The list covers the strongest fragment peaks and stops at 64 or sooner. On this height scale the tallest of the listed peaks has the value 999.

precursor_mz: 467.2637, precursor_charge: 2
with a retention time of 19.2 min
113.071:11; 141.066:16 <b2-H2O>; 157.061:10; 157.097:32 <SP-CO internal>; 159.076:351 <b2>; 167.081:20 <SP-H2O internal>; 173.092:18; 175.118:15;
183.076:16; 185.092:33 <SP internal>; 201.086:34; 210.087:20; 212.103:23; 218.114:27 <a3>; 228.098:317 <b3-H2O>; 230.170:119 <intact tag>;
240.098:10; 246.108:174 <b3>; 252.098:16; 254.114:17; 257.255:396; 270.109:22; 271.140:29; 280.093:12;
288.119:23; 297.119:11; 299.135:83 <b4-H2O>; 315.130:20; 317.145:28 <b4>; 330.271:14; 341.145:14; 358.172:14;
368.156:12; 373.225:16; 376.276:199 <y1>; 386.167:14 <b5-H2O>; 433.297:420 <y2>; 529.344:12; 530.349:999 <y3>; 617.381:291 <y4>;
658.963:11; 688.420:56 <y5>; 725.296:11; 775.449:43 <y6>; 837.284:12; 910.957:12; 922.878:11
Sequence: SASASPGK(+229.16)
Chance of being right: 99%
Close rivals: nothing close
Modified residues: a TMT 6/10/11-plex tag on K8
Formula: C36[13C]4H69N10[15N]O14
Monoisotopic mass: 932.5130 Da
Mass error: -0.2 ppm
Matched intensity: 79%
Order not fixed by the main ion series: S1-A2

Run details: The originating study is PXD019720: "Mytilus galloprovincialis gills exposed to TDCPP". Taxonomy: Mytilus galloprovincialis. Experimental condition: run type: fraction series; material: gills; mixed conditions: control, solvent control (acetone) and TDCPP 10 µg/L at 7 and 28 days; extract: high pH reversed-phase peptide fraction; fraction: fraction 1. Digestion protease: trypsin. The mass spectrometer was LTQ Orbitrap Elite.